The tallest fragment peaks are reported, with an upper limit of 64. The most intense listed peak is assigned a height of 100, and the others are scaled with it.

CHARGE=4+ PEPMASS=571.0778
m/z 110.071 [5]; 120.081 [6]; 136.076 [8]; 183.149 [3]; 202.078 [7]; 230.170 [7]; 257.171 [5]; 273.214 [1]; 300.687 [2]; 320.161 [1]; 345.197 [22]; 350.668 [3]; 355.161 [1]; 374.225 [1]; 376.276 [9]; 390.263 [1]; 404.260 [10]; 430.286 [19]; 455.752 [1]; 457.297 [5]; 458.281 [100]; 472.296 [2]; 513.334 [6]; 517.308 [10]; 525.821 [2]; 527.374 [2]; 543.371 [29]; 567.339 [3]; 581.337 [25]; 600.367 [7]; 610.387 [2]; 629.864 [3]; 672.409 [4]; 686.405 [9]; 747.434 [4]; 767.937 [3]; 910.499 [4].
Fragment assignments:
ion	m/z
imm H	110.071
imm F	120.081
imm Y	136.076
cleaved tag	230.170
y2++	257.171
y3++	300.687
int PEQ	355.161
y4++	374.225
y1	376.276
b3++	404.260
y5++	455.752
y2	513.334
b5++	517.308
b6++	581.337
y3	600.367
b7++	629.864
b8++	686.405
y4	747.434
b9++	767.937
y5	910.499
Rank 1: (+229.16)-GYK(+229.16)PEQPIYFSHK(+229.16) (0.99)
Mods: a TMT 6/10/11-plex tag on the N-terminus, a TMT 6/10/11-plex tag on K3 and a TMT 6/10/11-plex tag on K13
Molecular formula: C100[13C]12H168N21[15N]3O26
Theoretical neutral mass: 2280.2875 Da
Bonds covered: 9 of 12
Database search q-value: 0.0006
Observed mass: 2280.282 Da
Stretches of unproven order: G1-K3, P4-E5

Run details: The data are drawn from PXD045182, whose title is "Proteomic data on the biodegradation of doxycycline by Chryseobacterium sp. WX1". Sample origin: Chryseobacterium sp. P567. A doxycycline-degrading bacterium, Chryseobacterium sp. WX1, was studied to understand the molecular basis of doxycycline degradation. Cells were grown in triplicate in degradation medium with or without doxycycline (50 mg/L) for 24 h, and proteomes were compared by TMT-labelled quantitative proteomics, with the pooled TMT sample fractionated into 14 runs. Sample details: strain: WX1; material: cells; time: 24 h; medium: doxycycline degradation medium. Proteins were digested with trypsin. Mass spectrometer: Orbitrap Exploris 480. Fragmentation method: HCD.